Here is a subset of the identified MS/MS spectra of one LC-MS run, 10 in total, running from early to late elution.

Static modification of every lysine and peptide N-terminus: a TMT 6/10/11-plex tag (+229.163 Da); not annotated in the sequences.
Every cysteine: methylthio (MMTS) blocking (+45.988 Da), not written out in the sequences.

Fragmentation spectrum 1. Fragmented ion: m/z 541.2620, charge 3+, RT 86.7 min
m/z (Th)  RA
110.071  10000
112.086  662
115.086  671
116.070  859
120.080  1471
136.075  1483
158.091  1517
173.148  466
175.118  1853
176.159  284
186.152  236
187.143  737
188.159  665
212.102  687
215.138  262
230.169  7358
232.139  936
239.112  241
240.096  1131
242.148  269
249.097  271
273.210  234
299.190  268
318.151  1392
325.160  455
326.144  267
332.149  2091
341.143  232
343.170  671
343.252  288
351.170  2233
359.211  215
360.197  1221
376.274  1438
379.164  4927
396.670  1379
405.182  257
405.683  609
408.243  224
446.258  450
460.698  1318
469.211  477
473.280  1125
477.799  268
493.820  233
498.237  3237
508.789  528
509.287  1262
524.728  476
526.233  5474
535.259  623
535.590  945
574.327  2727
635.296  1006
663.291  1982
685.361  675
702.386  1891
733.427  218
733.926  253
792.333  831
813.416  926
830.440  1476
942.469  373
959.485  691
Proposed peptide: CFHEQQTLQGR
How sure: high, 99%
Cleavages seen: 10 of 10; Protein match: Selenocysteine lyase (Scly, Q68FT9); Residues the ladder does not order: none
Labelled peaks:
| m/z | ion |
|---|---|
| 110.071 | immonium H |
| 112.086 | immonium R-17 |
| 120.080 | immonium F |
| 158.091 | y1-17 |
| 175.118 | y1 |
| 187.143 | TL-28 internal |
| 215.138 | TL internal |
| 230.169 | whole tag |
| 232.139 | y2 |
| 242.148 | LQ internal |
| 332.149 | b3^2+ |
| 343.170 | y3-17 |
| 351.170 | a1 |
| 360.197 | y3 |
| 379.164 | b1 |
| 396.670 | b4^2+ |
| 460.698 | b5^2+ |
| 473.280 | y4 |
| 498.237 | a2 |
| 524.728 | b6^2+ |
| 526.233 | b2 |
| 535.259 | precursor-18^3+ |
| 535.590 | precursor-17^3+ |
| 574.327 | y5 |
| 635.296 | a3 |
| 663.291 | b3 |
| 685.361 | y6-17 |
| 702.386 | y6 |
| 792.333 | b4 |
| 813.416 | y7-17 |
| 830.440 | y7 |
| 959.485 | y8 |

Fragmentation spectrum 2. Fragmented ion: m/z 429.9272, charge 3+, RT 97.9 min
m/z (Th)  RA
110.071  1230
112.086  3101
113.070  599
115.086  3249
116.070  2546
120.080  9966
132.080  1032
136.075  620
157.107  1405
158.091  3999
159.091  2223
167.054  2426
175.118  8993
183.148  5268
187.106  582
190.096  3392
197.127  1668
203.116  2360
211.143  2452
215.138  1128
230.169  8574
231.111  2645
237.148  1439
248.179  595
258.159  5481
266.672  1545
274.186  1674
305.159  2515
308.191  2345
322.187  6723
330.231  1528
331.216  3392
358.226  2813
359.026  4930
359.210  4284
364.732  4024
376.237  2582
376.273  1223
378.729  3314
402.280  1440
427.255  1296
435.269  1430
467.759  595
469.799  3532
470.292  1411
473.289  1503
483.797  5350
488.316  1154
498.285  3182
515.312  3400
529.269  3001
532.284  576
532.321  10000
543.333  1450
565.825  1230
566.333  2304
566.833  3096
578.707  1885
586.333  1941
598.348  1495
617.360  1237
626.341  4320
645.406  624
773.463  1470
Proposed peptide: ERQIPIFR
How sure: high, 99%
Cleavages seen: 7 of 7; Protein match: Cell surface glycoprotein MUC18 (Mcam, Q9EPF2); Residues the ladder does not order: none
Labelled peaks:
| m/z | ion |
|---|---|
| 112.086 | immonium R-17 |
| 120.080 | immonium F |
| 157.107 | y1-18 |
| 158.091 | y1-17 |
| 175.118 | y1 |
| 183.148 | IP-28 internal |
| 211.143 | IP internal |
| 230.169 | whole tag |
| 258.159 | b2^2+ |
| 305.159 | y2-17 |
| 322.187 | y2 |
| 331.216 | a1 |
| 359.210 | b1 |
| 378.729 | b4^2+ |
| 427.255 | b5^2+ |
| 435.269 | y3 |
| 483.797 | b6^2+ |
| 498.285 | b2-17 |
| 515.312 | b2 |
| 532.321 | y4 |
| 626.341 | b3-17 |
| 645.406 | y5 |
| 773.463 | y6 |

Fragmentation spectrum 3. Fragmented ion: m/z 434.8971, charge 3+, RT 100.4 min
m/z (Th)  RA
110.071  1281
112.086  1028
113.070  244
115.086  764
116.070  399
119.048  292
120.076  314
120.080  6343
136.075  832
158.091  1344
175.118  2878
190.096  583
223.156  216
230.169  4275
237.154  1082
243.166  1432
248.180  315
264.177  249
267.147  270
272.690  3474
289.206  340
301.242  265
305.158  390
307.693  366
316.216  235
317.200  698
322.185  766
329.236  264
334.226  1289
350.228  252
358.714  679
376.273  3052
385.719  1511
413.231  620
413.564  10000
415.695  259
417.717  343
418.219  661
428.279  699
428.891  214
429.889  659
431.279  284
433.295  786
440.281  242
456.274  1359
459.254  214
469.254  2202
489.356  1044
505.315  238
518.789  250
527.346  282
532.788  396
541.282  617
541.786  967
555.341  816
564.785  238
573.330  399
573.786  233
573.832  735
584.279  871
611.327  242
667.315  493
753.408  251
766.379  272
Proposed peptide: SRVM[+15.9949]DFFR
How sure: high, 99%
Cleavages seen: 6 of 7; Residues the ladder does not order: V3-M4
Labelled peaks:
| m/z | ion |
|---|---|
| 112.086 | immonium R-17 |
| 120.080 | immonium F |
| 158.091 | y1-17 |
| 175.118 | y1 |
| 230.169 | whole tag |
| 237.154 | b2^2+ |
| 289.206 | a1 |
| 305.158 | y2-17 |
| 317.200 | b1 |
| 322.185 | y2 |
| 413.564 | precursor-64^3+ |
| 415.695 | y6^2+ |
| 417.717 | b5^2+ |
| 428.891 | precursor-18^3+ |
| 456.274 | b2-17 |
| 469.254 | y3 |
| 555.341 | b3-17 |
| 564.785 | b7^2+ |
| 584.279 | y4 |
| 667.315 | y5-64 |
| 766.379 | y6-64 |

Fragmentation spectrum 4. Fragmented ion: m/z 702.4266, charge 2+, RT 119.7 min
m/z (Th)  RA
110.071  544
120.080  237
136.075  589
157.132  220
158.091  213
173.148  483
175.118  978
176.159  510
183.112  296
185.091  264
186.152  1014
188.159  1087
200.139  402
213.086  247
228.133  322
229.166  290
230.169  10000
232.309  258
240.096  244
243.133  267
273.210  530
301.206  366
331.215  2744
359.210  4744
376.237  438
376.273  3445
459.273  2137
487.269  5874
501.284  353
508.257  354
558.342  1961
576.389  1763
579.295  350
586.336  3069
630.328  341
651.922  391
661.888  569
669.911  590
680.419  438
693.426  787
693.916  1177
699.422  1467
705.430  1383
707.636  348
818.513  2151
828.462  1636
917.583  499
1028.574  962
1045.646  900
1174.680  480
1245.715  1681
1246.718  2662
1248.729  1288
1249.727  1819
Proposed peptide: EQVLETVK
How sure: high, 99%
Cleavages seen: 6 of 7; Residues the ladder does not order: T6-V7
Labelled peaks:
| m/z | ion |
|---|---|
| 200.139 | QV-28 internal |
| 228.133 | QV internal |
| 230.169 | whole tag |
| 243.133 | LE internal |
| 331.215 | a1 |
| 359.210 | b1 |
| 376.273 | y1 |
| 459.273 | a2 |
| 487.269 | b2 |
| 558.342 | a3 |
| 576.389 | y3 |
| 586.336 | b3 |
| 693.426 | precursor-18^2+ |
| 693.916 | precursor-17^2+ |
| 699.422 | b4 |
| 705.430 | y4 |
| 818.513 | y5 |
| 828.462 | b5 |
| 917.583 | y6 |
| 1028.574 | b7 |
| 1045.646 | y7 |

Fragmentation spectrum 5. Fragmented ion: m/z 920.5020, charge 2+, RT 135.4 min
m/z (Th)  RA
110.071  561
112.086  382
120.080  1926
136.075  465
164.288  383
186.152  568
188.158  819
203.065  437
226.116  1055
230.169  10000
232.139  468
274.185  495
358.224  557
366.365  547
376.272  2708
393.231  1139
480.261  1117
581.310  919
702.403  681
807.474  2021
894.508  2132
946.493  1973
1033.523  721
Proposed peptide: YSTLLSPSEQEK
How sure: high, 99%
Cleavages seen: 6 of 11; Residues the ladder does not order: P7-E11
Labelled peaks:
| m/z | ion |
|---|---|
| 136.075 | immonium Y |
| 230.169 | whole tag |
| 376.272 | y1 |
| 393.231 | b1 |
| 480.261 | b2 |
| 581.310 | b3 |
| 807.474 | b5 |
| 894.508 | b6 |
| 946.493 | y6 |
| 1033.523 | y7 |

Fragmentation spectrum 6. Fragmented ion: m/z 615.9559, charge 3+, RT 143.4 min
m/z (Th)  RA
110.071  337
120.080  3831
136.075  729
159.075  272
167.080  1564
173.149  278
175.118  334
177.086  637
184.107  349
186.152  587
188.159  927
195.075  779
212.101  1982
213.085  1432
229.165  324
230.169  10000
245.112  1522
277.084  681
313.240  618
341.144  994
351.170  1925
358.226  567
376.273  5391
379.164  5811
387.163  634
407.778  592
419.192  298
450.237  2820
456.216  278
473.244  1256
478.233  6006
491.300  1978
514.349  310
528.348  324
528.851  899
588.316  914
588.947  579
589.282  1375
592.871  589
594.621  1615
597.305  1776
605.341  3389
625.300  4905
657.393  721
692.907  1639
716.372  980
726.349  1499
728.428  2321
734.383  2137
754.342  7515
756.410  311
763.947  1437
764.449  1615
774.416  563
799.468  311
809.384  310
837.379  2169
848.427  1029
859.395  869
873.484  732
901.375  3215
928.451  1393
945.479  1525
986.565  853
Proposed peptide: CVFEM[+15.9949]PNENDK
How sure: high, 99%
Cleavages seen: 10 of 10; Residues the ladder does not order: none
Labelled peaks:
| m/z | ion |
|---|---|
| 120.080 | immonium F |
| 184.107 | PN-28 internal |
| 212.101 | PN internal |
| 230.169 | whole tag |
| 277.084 | EM[+15.9949] internal |
| 341.144 | PNE internal |
| 351.170 | a1 |
| 376.273 | y1 |
| 379.164 | b1 |
| 450.237 | a2 |
| 473.244 | y6^2+ |
| 478.233 | b2 |
| 491.300 | y2 |
| 588.316 | y3-17 |
| 594.621 | precursor-64^3+ |
| 597.305 | a3 |
| 605.341 | y3 |
| 625.300 | b3 |
| 716.372 | y4-18 |
| 726.349 | a4 |
| 734.383 | y4 |
| 754.342 | b4 |
| 837.379 | b5-64 |
| 848.427 | y5 |
| 901.375 | b5 |
| 928.451 | y6-17 |
| 945.479 | y6 |

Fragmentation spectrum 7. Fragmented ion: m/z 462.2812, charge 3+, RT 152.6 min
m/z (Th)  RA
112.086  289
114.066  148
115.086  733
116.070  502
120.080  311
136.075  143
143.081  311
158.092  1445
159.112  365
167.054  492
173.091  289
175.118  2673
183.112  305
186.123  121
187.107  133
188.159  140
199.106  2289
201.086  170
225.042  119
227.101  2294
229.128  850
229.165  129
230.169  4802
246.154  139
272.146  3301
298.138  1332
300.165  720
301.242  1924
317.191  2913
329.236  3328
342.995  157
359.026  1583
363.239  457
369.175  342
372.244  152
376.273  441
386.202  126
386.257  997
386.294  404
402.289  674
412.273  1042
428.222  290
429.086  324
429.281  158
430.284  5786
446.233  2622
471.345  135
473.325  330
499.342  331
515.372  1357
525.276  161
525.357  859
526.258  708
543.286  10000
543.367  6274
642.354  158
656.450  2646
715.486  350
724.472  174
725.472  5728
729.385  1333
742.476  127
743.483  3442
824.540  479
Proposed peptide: VTLLSVPEAAR
How sure: high, 99%
Cleavages seen: 10 of 10; Protein match: Chondroitin sulfate proteoglycan 4 (Cspg4, Q00657); Residues the ladder does not order: none
Labelled peaks:
| m/z | ion |
|---|---|
| 112.086 | immonium R-17 |
| 115.086 | AA-28 internal |
| 143.081 | AA internal |
| 158.092 | y1-17 |
| 159.112 | SV-28 internal |
| 173.091 | EA-28 internal |
| 175.118 | y1 |
| 187.107 | SV internal |
| 199.106 | PE-28 internal |
| 201.086 | EA internal |
| 227.101 | PE internal |
| 229.128 | y2-17 |
| 230.169 | whole tag |
| 246.154 | y2 |
| 272.146 | y5^2+ |
| 298.138 | PEA internal |
| 300.165 | y3-17 |
| 301.242 | a1 |
| 317.191 | y3 |
| 329.236 | b1 |
| 369.175 | PEAA internal |
| 402.289 | a2 |
| 412.273 | b2-18 |
| 428.222 | y4-18 |
| 430.284 | b2 |
| 446.233 | y4 |
| 515.372 | a3 |
| 525.276 | y5-18 |
| 525.357 | b3-18 |
| 526.258 | y5-17 |
| 543.286 | y5 |
| 543.367 | b3 |
| 642.354 | y6 |
| 656.450 | b4 |
| 715.486 | a5 |
| 725.472 | b5-18 |
| 729.385 | y7 |
| 743.483 | b5 |
| 824.540 | b6-18 |

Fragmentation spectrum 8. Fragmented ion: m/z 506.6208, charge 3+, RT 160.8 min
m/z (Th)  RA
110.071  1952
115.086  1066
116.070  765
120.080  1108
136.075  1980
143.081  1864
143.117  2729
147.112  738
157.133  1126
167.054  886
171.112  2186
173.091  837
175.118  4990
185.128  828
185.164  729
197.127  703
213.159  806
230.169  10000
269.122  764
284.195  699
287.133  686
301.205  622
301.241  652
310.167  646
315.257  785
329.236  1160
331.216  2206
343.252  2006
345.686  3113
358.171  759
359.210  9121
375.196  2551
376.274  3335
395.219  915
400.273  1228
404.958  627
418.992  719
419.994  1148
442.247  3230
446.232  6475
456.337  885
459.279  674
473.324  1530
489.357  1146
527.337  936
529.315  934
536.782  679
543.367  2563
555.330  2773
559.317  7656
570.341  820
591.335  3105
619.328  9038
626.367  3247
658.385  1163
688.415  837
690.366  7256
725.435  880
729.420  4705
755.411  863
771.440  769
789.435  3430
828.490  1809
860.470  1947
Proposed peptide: EM[+15.9949]LAVAVLAAER
How sure: high, 99%
Cleavages seen: 9 of 11; Residues the ladder does not order: M2-L3, A10-E11
Labelled peaks:
| m/z | ion |
|---|---|
| 115.086 | AA-28 internal |
| 143.081 | AA internal |
| 143.117 | AV-28 internal |
| 157.133 | LA-28 internal |
| 171.112 | AV internal |
| 175.118 | y1 |
| 185.128 | LA internal |
| 185.164 | VL-28 internal |
| 213.159 | VL internal |
| 230.169 | whole tag |
| 284.195 | LAV internal |
| 287.133 | y2-17 |
| 331.216 | a1 |
| 358.171 | y3-17 |
| 359.210 | b1 |
| 375.196 | y3 |
| 442.247 | b2-64 |
| 446.232 | y4 |
| 555.330 | b3-64 |
| 559.317 | y5 |
| 591.335 | a3 |
| 619.328 | b3 |
| 626.367 | b4-64 |
| 658.385 | y6 |
| 690.366 | b4 |
| 725.435 | b5-64 |
| 729.420 | y7 |
| 789.435 | b5 |
| 828.490 | y8 |
| 860.470 | b6 |

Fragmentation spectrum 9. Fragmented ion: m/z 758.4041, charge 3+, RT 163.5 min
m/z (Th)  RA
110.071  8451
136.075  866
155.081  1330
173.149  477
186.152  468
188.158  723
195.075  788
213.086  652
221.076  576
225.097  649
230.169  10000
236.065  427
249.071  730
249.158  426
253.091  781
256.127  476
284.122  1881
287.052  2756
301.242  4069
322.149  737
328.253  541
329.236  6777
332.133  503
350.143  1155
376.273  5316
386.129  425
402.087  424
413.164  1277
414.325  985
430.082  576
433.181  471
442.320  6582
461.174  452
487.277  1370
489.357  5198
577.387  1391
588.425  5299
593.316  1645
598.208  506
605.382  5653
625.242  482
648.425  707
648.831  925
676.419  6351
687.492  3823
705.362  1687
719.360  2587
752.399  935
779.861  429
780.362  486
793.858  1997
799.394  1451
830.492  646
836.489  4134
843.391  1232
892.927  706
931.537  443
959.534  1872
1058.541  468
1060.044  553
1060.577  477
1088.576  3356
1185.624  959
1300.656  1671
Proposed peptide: VLYAPGEEPDHCVVIK
How sure: high, 99%
Cleavages seen: 14 of 15; Protein match: Inositol-3-phosphate synthase 1 (Isyna1, Q6AYK3); Residues the ladder does not order: P5-G6
Labelled peaks:
| m/z | ion |
|---|---|
| 110.071 | immonium H |
| 136.075 | immonium Y |
| 155.081 | PG internal |
| 213.086 | PD internal |
| 221.076 | CV-28 internal |
| 225.097 | DH-28 internal |
| 230.169 | whole tag |
| 249.071 | CV internal |
| 253.091 | DH internal |
| 284.122 | PGE internal |
| 301.242 | a1 |
| 329.236 | b1 |
| 350.143 | PDH internal |
| 376.273 | y1 |
| 386.129 | HCV internal |
| 402.087 | DHC internal |
| 413.164 | PGEE internal |
| 414.325 | a2 |
| 442.320 | b2 |
| 487.277 | y6^2+ |
| 489.357 | y2 |
| 577.387 | a3 |
| 588.425 | y3 |
| 593.316 | y8^2+ |
| 598.208 | PDHCV internal |
| 605.382 | b3 |
| 625.242 | PGEEPD internal |
| 648.425 | a4 |
| 648.831 | y9-18^2+ |
| 676.419 | b4 |
| 687.492 | y4 |
| 719.360 | b11^2+ |
| 752.399 | precursor-18^3+ |
| 793.858 | b12^2+ |
| 799.394 | y12^2+ |
| 830.492 | b6 |
| 836.489 | y5 |
| 843.391 | b13^2+ |
| 892.927 | b14^2+ |
| 931.537 | a7 |
| 959.534 | b7 |
| 1060.577 | a8 |
| 1088.576 | b8 |
| 1185.624 | b9 |
| 1300.656 | b10 |

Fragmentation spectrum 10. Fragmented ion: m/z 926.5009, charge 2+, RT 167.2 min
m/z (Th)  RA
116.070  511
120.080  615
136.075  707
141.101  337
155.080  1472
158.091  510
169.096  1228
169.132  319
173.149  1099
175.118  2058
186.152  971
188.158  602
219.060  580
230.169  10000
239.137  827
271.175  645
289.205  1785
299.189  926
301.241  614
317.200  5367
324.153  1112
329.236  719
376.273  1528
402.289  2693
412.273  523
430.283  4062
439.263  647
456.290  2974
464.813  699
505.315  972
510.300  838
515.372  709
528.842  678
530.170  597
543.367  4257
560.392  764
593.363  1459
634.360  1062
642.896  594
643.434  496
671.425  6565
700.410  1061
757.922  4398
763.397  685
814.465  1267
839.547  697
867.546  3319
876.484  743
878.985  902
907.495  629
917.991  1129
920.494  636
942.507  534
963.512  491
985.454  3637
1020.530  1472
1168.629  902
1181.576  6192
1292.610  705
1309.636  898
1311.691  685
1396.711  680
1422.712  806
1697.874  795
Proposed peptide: SLLQPVPGPCEPAIR
How sure: high, 99%
Cleavages seen: 7 of 14; Protein match: Xin actin-binding repeat-containing protein 2 (Xirp2, Q71LX6); Residues the ladder does not order: P5-V6, P7-E11, P12-I14
Labelled peaks:
| m/z | ion |
|---|---|
| 141.101 | PA-28 internal |
| 155.080 | PG internal |
| 158.091 | y1-17 |
| 169.096 | PA internal |
| 175.118 | y1 |
| 230.169 | whole tag |
| 271.175 | y2-17 |
| 289.205 | a1 |
| 317.200 | b1 |
| 402.289 | a2 |
| 412.273 | b2-18 |
| 430.283 | b2 |
| 439.263 | y4-17 |
| 456.290 | y4 |
| 515.372 | a3 |
| 530.170 | PGPCE internal |
| 543.367 | b3 |
| 643.434 | a4 |
| 671.425 | b4 |
| 839.547 | a6 |
| 867.546 | b6 |
| 917.991 | precursor-17^2+ |
| 985.454 | y9 |
| 1181.576 | y11 |
| 1292.610 | y12-17 |
| 1309.636 | y12 |
| 1396.711 | b11 |
| 1422.712 | y13 |

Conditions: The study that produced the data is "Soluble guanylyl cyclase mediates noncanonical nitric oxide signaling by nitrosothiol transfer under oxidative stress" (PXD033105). Species in the dataset: Mus musculus and Rattus norvegicus. Proteolysis was carried out with trypsin. Instrument for these spectra: Q Exactive HF.